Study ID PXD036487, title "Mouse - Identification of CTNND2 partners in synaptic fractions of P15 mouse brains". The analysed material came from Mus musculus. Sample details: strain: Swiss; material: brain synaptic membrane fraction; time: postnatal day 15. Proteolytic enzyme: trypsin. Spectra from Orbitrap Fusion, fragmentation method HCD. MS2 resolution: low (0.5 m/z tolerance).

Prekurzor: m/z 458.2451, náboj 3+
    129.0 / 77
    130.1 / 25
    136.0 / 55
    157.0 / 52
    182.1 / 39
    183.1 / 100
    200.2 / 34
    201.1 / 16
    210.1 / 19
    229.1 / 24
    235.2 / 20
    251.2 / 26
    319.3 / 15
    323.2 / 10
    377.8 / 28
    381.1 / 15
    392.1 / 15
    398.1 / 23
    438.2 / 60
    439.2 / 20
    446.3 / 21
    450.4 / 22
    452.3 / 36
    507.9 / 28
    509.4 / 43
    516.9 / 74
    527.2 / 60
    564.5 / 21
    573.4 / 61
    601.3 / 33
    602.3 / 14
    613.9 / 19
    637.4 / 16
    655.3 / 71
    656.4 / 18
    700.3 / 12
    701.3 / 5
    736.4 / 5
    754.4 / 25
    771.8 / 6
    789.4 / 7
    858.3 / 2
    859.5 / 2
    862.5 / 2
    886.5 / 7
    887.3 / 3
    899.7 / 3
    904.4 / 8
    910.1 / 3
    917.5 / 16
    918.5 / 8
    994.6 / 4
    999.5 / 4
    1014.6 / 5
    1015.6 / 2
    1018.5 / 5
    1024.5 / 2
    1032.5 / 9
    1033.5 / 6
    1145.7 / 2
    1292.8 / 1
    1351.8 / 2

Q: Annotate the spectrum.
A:
398.1: y4
527.2: y5
655.3: y6
754.4: y7
377.8: y7 2+
917.5: y8
1145.7: y10
573.4: y10 2+
129.0: y1-H2O
381.1: y4-NH3
637.4: y6-H2O
319.3: y6-H2O 2+
736.4: y7-H2O
450.4: y8-H2O 2+
564.5: y10-H2O 2+
210.1: b2-H2O
438.2: b4-H2O
601.3: b5-H2O
700.3: b6-H2O
200.2: a2
323.2: b3-H2O or y3-H2O
507.9: b9-H2O 2+ or y9-H2O 2+
516.9: y9 2+ or b9 2+
613.9: b11 2+ or y11-H2O 2+
1032.5: y9 or b9
452.3: prec-H2O 3+
136.0: imm(Y)
439.2: b4-H2O isotope
656.4: y6 isotope
918.5: y8 isotope

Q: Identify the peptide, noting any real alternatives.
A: QVLDYVKEGGHK
Confidence in the match: very high, 99%
Alternative assignments: nothing close

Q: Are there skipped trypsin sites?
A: The enzyme failed to cut after K7, giving a count of 1.

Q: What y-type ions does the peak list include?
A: y4, y5, y6, y7, y8 and y10.

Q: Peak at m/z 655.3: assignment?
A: m/z 655.3 = y6; the last 6 residues (KEGGHK), charge 1+.

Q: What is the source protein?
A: FERM, ARHGEF and pleckstrin domain-containing protein 1 (Farp1, F8VPU2), residues 346 to 357.